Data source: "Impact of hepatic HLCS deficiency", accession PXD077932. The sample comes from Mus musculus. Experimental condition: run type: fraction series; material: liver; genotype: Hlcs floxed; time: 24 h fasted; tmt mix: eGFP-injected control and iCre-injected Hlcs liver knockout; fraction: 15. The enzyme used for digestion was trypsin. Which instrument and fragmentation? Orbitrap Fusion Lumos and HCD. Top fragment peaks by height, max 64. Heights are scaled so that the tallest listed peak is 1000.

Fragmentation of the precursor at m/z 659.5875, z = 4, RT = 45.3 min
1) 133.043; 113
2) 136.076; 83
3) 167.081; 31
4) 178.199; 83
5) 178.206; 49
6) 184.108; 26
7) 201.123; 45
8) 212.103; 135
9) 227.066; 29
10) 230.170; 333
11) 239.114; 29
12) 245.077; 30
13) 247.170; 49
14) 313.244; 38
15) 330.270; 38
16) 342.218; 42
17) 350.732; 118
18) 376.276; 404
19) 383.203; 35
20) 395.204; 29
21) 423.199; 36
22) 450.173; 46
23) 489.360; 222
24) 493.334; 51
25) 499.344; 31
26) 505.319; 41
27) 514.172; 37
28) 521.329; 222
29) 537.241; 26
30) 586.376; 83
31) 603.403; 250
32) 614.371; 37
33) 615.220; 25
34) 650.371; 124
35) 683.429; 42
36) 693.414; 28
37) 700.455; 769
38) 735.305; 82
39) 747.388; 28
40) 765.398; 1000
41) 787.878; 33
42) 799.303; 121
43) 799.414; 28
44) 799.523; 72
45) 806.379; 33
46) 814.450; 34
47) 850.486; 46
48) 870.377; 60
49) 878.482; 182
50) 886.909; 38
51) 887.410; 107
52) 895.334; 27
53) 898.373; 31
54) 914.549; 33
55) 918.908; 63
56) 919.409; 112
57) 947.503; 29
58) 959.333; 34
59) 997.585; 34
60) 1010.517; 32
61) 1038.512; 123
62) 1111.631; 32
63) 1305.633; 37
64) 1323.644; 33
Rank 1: K[+229.1629]YEDIC[+57.0215]PSTHNM[+15.9949]DVPNIK[+229.1629]
Est. probability: 0.85
Other contenders: [+229.1629]-KYEDIC[+57.0215]PSTHNM[+15.9949]DVPNIK[+229.1629] (0.15)
Chemical formula: C108[13C]8H185N27[15N]2O36S2
Calculated monoisotopic mass: 2634.3188 Da
Error: +0.8 ppm
Cleavages seen: 13 of 17
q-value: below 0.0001
Order not fixed by the main ion series: K1-Y2, P7-T9, H10-N11
Assigned peaks, taking the likeliest candidate: 376.276 is y1, 489.360 is y2, 603.403 is y3, 700.455 is y4, 350.732 is y4²⁺, 799.523 is y5, 914.549 is y6, 799.414 is y12²⁺, 521.329 is b2, 650.371 is b3, 765.398 is b4, 383.203 is b4²⁺, 878.482 is b5, 1038.512 is b6, 1323.644 is b9, 787.878 is b11²⁺, 918.908 is b13²⁺, 586.376 is y3-NH3, 683.429 is y4-NH3, 342.218 is y4-NH3²⁺, 997.585 is y7-CH4SO, 1111.631 is y8-CH4SO, 747.388 is b4-H2O, 1305.633 is b9-H2O, 330.270 is a1, 493.334 is a2, 850.486 is a5, 1010.517 is a6, 184.108 is PN-CO internal, 212.103 is PN internal, 227.066 is ED-H2O internal, 239.114 is TH internal, 245.077 is ED internal, 423.199 is PSTH internal, 514.172 is HNM[+15.9949]D internal, 537.241 is PSTHN internal, 133.043 is Imm-C(cam), 136.076 is Imm-Y, 230.170 is intact tag, 919.409 is b13²⁺ M+1